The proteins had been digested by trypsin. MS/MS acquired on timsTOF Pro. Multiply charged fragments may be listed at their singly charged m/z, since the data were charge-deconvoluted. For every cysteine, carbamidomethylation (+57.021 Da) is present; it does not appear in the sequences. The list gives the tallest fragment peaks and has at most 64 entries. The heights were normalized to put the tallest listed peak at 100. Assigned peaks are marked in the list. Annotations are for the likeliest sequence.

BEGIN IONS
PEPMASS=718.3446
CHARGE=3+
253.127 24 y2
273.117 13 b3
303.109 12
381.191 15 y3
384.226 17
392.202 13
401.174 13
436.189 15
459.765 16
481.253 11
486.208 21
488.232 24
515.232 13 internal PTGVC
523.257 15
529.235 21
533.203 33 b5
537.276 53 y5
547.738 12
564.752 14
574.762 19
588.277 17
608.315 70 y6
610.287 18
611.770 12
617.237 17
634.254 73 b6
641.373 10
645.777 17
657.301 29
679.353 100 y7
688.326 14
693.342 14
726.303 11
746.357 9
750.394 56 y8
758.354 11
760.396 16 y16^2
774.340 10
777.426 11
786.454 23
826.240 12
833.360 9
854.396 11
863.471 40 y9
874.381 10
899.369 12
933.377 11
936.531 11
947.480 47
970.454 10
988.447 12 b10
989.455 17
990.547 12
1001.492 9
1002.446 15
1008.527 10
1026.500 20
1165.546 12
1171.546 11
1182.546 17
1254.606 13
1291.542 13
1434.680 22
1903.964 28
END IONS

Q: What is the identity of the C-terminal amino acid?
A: Histidine, i.e. H.

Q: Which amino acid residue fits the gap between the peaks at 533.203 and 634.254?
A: That is a gap of 101.051, so it matches threonine (T) (residue mass 101.048).

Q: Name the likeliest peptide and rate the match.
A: NTGMETPTGVCAALAAAGVQPH
Certainty: 0.99

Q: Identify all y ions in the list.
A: y2, y3, y5, y6, y7, y8, y9 and y16.

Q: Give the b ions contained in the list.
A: b3, b5, b6 and b10.

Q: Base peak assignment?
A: The m/z 679.353 peak is y7, meaning the last 7 residues (AAGVQPH), charge 1+.

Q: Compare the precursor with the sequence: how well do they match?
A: The calculated m/z comes out at 718.3420, for an error of +3.6 ppm.